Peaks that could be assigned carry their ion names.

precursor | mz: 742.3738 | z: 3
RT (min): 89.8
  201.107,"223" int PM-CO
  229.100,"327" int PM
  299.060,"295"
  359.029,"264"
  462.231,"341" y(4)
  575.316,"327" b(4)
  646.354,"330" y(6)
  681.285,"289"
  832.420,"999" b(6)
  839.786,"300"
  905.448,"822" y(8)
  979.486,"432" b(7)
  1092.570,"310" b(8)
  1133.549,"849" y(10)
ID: [+57.0215]-KIEFEQFLPMMQAISNNK (0.30)
Observed mass: 2224.100 Da

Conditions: Sample species: Mus musculus. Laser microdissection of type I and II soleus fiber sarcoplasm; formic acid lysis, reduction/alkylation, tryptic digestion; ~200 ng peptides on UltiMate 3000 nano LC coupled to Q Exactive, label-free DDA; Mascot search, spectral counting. Sample details: material: soleus muscle fiber sarcoplasm, laser-microdissected; extract: tryptic digest. Digestion of the proteins employed trypsin. MS used: Q Exactive.